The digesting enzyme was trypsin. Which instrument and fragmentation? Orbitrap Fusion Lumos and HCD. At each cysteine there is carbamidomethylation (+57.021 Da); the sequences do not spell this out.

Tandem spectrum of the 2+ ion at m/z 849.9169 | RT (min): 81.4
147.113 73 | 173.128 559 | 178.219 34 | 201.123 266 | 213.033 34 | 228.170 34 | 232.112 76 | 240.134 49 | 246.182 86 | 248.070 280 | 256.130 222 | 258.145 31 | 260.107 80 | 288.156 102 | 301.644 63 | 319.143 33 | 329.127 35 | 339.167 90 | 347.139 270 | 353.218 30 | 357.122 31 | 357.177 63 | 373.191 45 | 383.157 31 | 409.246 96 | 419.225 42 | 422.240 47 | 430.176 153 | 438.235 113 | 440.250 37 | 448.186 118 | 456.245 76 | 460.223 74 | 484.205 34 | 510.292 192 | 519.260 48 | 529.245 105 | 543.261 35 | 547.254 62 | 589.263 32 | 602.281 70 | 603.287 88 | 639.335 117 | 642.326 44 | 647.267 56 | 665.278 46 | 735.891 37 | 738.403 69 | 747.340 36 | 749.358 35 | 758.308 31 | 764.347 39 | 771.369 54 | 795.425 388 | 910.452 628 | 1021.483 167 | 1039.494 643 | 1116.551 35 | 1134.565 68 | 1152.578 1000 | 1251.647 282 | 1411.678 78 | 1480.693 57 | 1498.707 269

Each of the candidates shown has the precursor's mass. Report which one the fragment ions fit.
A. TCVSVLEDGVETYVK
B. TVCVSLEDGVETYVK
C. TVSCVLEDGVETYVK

C fits best. The counts of b and y ions that match are 13 for A, 14 for B and 17 for C.

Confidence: 99%
Labelled peaks: {"y1": 147.113, "a2": 173.128, "b2": 201.123, "y2-H2O": 228.170, "int. CV-CO": 232.112, "y2": 246.182, "int. SC": 248.070, "int. CV": 260.107, "b3": 288.156, "int. VSC-H2O": 329.127, "int. VSC": 347.139, "int. CVL": 373.191, "y3": 409.246, "b4-H2O": 430.176, "b4": 448.186, "int. SCVL": 460.223, "y4": 510.292, "a5": 519.260, "b5-H2O": 529.245, "b5": 547.254, "y5": 639.335, "b6-H2O": 642.326, "y6": 738.403, "b7-H2O": 771.369, "y7": 795.425, "y8": 910.452, "y9-H2O": 1021.483, "y9": 1039.494, "y10-H2O": 1134.565, "y10": 1152.578, "y11": 1251.647, "y12": 1411.678, "y13-H2O": 1480.693, "y13": 1498.707}